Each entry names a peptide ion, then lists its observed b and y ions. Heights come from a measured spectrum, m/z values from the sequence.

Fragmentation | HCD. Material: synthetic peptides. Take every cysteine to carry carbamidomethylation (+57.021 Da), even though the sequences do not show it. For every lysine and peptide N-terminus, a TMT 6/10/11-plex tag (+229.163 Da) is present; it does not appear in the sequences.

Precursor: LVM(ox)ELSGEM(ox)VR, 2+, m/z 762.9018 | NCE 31
1350.685[60] b10
1251.616[90] b9
1182.549[190] y10
1104.581[240] b8
1083.481[140] y9
975.538[60] b7
936.445[120] y8
918.517[120] b6
831.485[240] b5
807.403[220] y7
718.401[310] b4
694.319[180] y6
607.287[110] y5
589.358[110] b3
442.323[689] b2
421.223[170] y3
404.205[70] y7^2
343.254[999] b1
274.187[110] y2
175.119[470] y1

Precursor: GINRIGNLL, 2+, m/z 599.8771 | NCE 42
954.568[67] b7
912.562[133] y8
840.525[50] b6
799.478[200] y7
685.436[117] y6
670.420[50] b4
534.330[183] b8^2
529.334[50] y5
514.319[566] b3
477.788[799] b7^2
420.766[100] b6^2
400.276[999] b2
392.256[33] b5^2
335.714[666] b4^2
287.192[516] b1
245.186[333] y2
132.102[166] y1

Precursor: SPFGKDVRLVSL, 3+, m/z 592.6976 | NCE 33
730.445[140] y11^2
686.456[400] y6
608.385[10] y9^2
595.353[20] b7^2
545.818[999] b6^2
488.305[20] b5^2
318.202[10] y3
317.202[110] b1
219.134[40] y2
132.102[10] y1

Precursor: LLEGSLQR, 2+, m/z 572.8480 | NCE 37
970.577[310] b7
842.518[370] b6
802.442[629] y7
729.434[999] b5
689.358[280] y6
642.402[360] b4
585.381[400] b3
560.315[659] y5
503.294[40] y4
456.338[350] b2
416.262[50] y3
343.254[579] b1
303.178[80] y2
175.119[919] y1

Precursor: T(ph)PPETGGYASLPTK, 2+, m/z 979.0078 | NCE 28
1546.831[240] y13
1449.779[30] y12
1223.683[20] y10
1122.636[20] y9
1065.614[10] y8
1008.593[10] y7
845.529[40] y6
773.919[190] y13^2
734.332[10] b4
687.460[50] y4
574.376[370] y3
411.184[999] b1
376.276[70] y1

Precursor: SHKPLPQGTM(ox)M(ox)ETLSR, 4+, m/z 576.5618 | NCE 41
1021.656[30] b5
899.396[20] y7
811.519[60] b3
752.361[90] y6
702.922[40] b9^2
698.334[40] y12^2
652.398[100] b8^2
623.887[150] b7^2
605.325[260] y5
559.858[30] b6^2
511.332[989] b5^2
476.283[390] y4
454.790[170] b4^2
454.261[100] b2
450.202[20] y7^2
435.268[20] b8^3
416.261[40] b7^3
406.263[999] b3^2
376.684[20] y6^2
375.235[130] y3
373.574[20] b6^3
341.223[160] b5^3
317.202[90] b1
303.529[90] b4^3
271.178[90] b3^3
262.151[140] y2
227.634[90] b2^2
175.119[210] y1

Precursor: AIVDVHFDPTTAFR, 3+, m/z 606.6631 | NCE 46
954.468[20] y8
807.400[20] y7
727.455[120] b5
692.373[460] y6
628.387[999] b4
595.320[30] y5
563.808[20] b8^2
513.360[120] b3
494.272[30] y4
432.761[10] b6^2
414.291[270] b2
393.224[30] y3
322.187[30] y2
301.207[260] b1
175.119[150] y1

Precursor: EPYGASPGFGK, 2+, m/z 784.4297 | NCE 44
1209.646[40] y10
988.494[10] b8
949.530[60] y8
892.509[20] y7
834.419[60] b6
821.472[120] y6
747.387[110] b5
734.440[500] y5
676.350[150] b4
637.387[130] y4
619.329[90] b3
580.366[120] y3
456.266[150] b2
433.297[340] y2
376.276[210] y1
367.724[20] y5^2
359.213[999] b1

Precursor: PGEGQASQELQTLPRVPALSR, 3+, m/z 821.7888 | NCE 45
1354.680[30] b11
1226.621[90] b10
1145.124[70] b20^2
1113.537[420] b9
984.495[280] b8
976.040[80] y18^2
895.547[90] y8
856.436[400] b7
769.404[569] b6
740.436[60] y13^2
698.367[869] b5
675.914[70] y12^2
642.393[280] y6
619.372[30] y11^2
570.308[360] b4
543.325[669] y5
513.287[569] b3
504.819[60] y9^2
448.277[90] y8^2
446.272[70] y4
384.244[210] b2
375.235[70] y3
272.166[20] y5^2
262.151[180] y2
175.119[999] y1

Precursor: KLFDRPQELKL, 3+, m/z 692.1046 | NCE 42
1112.699[185] y7
962.608[740] b4
956.598[888] y6
859.545[111] y5
847.581[74] b3
793.477[148] b9^2
744.443[111] y10^2
736.935[296] b8^2
731.486[259] y4
700.512[185] b2
687.901[111] y9^2
672.414[259] b7^2
608.384[111] b6^2
602.444[555] y3
587.428[518] b1
559.858[333] b5^2
556.853[888] y7^2
489.360[629] y2
481.807[999] b4^2
478.803[74] y6^2
424.294[148] b3^2
350.760[111] b2^2
294.218[148] b1^2

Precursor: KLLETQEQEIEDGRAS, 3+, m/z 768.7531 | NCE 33
1491.656[40] y13
1362.613[70] y12
1300.788[30] b7
1261.566[40] y11
1171.745[30] b6
1133.507[130] y10
1064.586[10] b14^2
1043.687[40] b5
1004.464[150] y9
958.025[200] b12^2
942.639[80] b4
900.511[60] b11^2
876.406[170] y8
859.416[10] y15^2
835.990[110] b10^2
813.596[40] b3
779.448[589] b9^2
747.363[290] y7
714.927[410] b8^2
700.512[40] b2
650.897[569] b7^2
634.279[230] y6
587.428[60] b1
586.376[410] b6^2
522.347[310] b5^2
505.237[210] y5
471.823[569] b4^2
407.302[320] b3^2
390.210[999] y4
350.760[230] b2^2
333.188[20] y3
294.218[120] b1^2
177.087[20] y2
106.050[10] y1

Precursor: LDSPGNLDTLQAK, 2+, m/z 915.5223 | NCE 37
1487.790[50] y12
1454.769[40] b12
1383.732[80] b11
1372.763[110] y11
1285.731[160] y10
1255.673[70] b10
1188.679[50] y9
1142.589[100] b9
1131.657[40] y8
1041.541[280] b8
1017.614[60] y7
926.514[90] b7
904.530[130] y6
813.430[200] b6
789.503[290] y5
699.387[40] b5
688.456[120] y4
643.369[10] y10^2
642.366[20] b4
575.371[250] y3
545.313[330] b3
458.281[999] b2
447.313[320] y2
376.276[350] y1
343.254[220] b1

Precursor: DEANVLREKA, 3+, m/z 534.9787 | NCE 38
871.472[118] b6
758.388[353] b5
659.320[999] b4
629.869[529] y9^2
578.812[59] b8^2
576.355[470] y3
565.348[294] y8^2
545.277[411] b3
529.830[59] y7^2
514.290[176] b7^2
474.240[353] b2
472.808[59] y6^2
447.313[353] y2
366.732[59] y4^2
345.197[353] b1